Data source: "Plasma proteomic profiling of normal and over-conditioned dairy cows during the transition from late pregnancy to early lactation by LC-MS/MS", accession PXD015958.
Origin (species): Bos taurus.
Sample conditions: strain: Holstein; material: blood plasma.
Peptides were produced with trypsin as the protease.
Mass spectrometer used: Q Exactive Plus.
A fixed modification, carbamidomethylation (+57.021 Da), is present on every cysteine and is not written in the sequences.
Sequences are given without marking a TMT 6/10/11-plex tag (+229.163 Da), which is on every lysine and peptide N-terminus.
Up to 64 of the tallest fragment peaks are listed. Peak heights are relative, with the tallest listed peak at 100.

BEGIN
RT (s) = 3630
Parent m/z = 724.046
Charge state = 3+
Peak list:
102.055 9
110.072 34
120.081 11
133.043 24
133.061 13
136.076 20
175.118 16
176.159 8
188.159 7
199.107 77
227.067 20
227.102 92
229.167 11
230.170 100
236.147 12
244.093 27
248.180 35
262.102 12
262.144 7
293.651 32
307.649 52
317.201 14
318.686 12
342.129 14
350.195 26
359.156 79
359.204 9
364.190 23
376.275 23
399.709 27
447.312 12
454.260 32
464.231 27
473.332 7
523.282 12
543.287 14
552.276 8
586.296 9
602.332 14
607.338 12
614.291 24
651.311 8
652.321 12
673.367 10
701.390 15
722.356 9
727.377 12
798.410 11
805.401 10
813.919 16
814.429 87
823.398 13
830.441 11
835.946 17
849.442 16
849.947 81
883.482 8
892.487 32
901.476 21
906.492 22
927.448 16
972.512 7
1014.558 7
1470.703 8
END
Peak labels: 133.061 -> y1+ +N; 262.102 -> y2+ +E; 359.156 -> y3+ +P; 317.201 -> b1+ +S; 454.260 -> b2+ +H; 614.291 -> b3+ +C; 307.649 -> b3++; 727.377 -> b4+ +I; 364.190 -> b4++; 798.410 -> b5+ +A; 399.709 -> b5++; 927.448 -> b6+ +E; 464.231 -> b6++; 814.429 -> b10++; 849.947 -> b11++ +A; 906.492 -> b12++ +I; 244.093 -> y2-H2O+; 342.129 -> y3-NH3+; 586.296 -> a3+; 199.107 -> int(PE-CO); 227.102 -> int(PE); 602.332 -> int(EKD); 673.367 -> int(EKDA); 102.055 -> immonium E; 110.072 -> immonium H; 133.043 -> immonium C(cam); 230.170 -> intact tag
Peptide: SHCIAEVEKDAIPEN
How sure: secure, 99%
Alternatives: none
Formula: C87[13C]8H154N22[15N]2O31S; Theoretical neutral mass: 2169.1142 Da; Intensity explained: 64%; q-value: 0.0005; Source protein: Albumin (ALB, P02769); Residues the ladder does not order: V7-D10